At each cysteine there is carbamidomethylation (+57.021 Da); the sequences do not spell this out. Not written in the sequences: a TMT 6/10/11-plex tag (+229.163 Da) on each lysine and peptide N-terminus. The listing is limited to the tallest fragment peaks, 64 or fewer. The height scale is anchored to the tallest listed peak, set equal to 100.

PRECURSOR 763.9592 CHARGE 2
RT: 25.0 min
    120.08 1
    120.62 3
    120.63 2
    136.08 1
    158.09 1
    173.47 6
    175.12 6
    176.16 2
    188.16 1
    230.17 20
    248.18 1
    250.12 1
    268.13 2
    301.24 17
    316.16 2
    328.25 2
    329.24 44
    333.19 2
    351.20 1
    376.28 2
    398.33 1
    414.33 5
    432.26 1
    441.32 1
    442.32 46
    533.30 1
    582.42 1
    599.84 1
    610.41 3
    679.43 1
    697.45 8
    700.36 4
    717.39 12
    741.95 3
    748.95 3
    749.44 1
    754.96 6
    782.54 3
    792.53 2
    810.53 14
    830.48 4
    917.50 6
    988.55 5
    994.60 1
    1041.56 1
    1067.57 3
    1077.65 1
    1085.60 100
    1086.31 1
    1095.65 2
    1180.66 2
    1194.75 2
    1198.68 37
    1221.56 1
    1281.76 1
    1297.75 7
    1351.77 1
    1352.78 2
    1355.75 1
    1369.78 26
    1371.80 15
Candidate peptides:
  VLPASLPSTVSAR | 99%
Calculated mass: 1525.9031 Da; Bond coverage: 11 of 12; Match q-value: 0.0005; From protein: SAP domain-containing protein (CHLRE_15g635650v5, A0A0M5MUP5); Location: 1146-1158; Organism: Chlamydomonas reinhardtii; Neutral mass: 1525.904 Da
Peak assignments: 158.09 is y1-NH3; 175.12 is y1; 230.17 is whole tag; 301.24 is a1; 316.16 is y3-NH3; 329.24 is b1; 333.19 is y3; 414.33 is a2; 432.26 is y4; 442.32 is b2; 533.30 is y5; 582.42 is a4; 599.84 is y12++; 610.41 is b4; 679.43 is b5-H2O; 697.45 is b5; 700.36 is y7-NH3; 717.39 is y7; 754.96 is prec-H2O++; 782.54 is a6; 792.53 is b6-H2O; 810.53 is b6; 830.48 is y8; 917.50 is y9; 988.55 is y10; 994.60 is b8; 1077.65 is b9-H2O; 1085.60 is y11; 1095.65 is b9; 1180.66 is y12-H2O; 1194.75 is b10; 1198.68 is y12; 1281.76 is b11; 1352.78 is b12

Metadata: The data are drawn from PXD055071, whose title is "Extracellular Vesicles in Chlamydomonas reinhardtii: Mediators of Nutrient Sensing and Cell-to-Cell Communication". Origin (species): Chlamydomonas reinhardtii. Cells grown in TAP or nitrogen-free TAP under continuous light at 25 °C; extracellular vesicles isolated from culture medium and proteins analysed by LC-MS/MS on an Orbitrap Fusion. The sample: material: extracellular vesicles from culture medium. Digestion: trypsin. Mass spectrometer: Orbitrap Fusion. Fragmentation method: HCD.